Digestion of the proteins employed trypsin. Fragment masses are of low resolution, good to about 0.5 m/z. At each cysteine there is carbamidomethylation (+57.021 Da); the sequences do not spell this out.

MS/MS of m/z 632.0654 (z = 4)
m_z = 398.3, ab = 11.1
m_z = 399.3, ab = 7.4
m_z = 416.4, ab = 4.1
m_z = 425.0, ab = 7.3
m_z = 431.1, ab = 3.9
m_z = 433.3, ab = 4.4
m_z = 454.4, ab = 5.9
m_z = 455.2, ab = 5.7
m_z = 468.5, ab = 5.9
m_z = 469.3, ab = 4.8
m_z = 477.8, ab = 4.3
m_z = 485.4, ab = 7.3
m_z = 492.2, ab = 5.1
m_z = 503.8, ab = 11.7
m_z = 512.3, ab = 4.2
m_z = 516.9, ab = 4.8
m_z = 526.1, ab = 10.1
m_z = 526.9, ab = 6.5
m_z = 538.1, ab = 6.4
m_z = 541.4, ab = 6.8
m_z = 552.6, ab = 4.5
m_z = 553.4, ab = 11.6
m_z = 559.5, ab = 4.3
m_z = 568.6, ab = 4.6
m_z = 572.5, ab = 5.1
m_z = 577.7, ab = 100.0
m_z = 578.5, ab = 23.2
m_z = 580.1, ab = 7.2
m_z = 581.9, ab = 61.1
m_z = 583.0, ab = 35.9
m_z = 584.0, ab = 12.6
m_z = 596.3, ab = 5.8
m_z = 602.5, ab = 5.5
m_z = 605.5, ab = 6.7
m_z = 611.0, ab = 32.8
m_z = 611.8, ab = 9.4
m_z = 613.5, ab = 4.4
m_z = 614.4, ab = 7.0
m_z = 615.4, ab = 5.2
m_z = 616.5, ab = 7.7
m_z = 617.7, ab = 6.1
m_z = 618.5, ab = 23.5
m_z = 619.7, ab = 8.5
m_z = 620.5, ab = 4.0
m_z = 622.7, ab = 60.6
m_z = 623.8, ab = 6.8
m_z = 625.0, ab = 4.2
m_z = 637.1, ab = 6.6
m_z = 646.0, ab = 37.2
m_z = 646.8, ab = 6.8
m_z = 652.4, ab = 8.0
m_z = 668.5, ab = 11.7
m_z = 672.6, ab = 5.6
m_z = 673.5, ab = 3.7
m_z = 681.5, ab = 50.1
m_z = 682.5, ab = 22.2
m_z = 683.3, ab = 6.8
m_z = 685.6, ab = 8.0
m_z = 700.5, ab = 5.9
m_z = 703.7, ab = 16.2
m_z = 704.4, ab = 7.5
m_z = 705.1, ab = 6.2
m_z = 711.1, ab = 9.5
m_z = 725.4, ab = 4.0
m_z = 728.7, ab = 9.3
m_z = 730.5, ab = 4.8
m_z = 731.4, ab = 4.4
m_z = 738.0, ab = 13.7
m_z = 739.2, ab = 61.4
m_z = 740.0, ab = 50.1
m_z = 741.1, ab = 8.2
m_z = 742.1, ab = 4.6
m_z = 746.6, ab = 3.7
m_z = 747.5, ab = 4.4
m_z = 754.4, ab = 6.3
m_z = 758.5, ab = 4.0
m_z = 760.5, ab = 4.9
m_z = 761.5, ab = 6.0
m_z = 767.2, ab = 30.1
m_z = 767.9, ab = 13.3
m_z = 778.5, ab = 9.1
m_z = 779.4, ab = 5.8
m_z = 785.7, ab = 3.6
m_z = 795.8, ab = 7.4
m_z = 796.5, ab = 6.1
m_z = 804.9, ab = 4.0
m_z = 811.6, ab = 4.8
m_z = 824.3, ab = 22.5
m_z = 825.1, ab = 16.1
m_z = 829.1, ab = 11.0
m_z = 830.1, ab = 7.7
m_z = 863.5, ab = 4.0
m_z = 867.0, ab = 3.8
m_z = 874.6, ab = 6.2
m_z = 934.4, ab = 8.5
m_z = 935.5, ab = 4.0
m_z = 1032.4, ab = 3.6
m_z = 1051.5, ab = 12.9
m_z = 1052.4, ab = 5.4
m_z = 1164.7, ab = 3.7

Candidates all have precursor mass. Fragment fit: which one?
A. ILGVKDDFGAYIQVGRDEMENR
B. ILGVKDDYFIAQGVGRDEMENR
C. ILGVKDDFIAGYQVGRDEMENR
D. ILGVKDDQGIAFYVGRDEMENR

Pick B, ILGVKDDYFIAQGVGRDEMENR.

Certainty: secure
Fragment assignments: 581.9 -> y10(2+), 681.5 -> y12(2+), 646.0 -> y11(2+), 767.2 -> y20(3+), 618.5 -> b11(2+), 703.7 -> b19(3+), 738.0 -> y13(2+), 1051.5 -> b9, 503.8 -> y8(2+), 553.4 -> y9(2+), 526.1 -> b9(2+), 711.1 -> b13(2+), 1052.4 -> b9 M+1, 1164.7 -> b10